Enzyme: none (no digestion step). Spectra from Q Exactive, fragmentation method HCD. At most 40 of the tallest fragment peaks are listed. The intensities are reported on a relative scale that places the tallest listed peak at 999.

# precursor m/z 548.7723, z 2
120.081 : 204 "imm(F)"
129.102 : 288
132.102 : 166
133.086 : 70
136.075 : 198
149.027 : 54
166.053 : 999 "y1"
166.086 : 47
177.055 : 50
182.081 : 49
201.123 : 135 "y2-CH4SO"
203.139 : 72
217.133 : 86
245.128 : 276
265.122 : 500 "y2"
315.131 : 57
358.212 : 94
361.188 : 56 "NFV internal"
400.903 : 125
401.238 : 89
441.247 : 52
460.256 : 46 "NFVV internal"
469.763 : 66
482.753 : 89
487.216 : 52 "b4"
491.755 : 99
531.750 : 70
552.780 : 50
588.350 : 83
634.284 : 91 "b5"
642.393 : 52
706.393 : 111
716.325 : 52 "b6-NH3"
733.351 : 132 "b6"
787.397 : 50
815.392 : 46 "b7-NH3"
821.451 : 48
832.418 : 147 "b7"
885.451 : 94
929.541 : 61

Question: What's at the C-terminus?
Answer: Residue: methionine (M).

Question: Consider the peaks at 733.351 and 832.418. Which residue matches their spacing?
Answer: Subtraction gives 99.067, which matches the residue mass of valine (V) (99.068).

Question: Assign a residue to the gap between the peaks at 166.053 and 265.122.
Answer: The difference is 99.069, which corresponds to valine (V), residue mass 99.068.

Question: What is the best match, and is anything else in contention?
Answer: DEKNFVVVM[Oxidation], probability 99%

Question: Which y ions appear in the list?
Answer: y1 and y2.

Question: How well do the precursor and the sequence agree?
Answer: theoretical_mz=548.7708; error=+2.7 ppm.

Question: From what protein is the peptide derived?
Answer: UV excision repair protein RAD23 homolog A (RAD23A, P54725), residues 67 to 75; it is shared, with other genes numbering 1.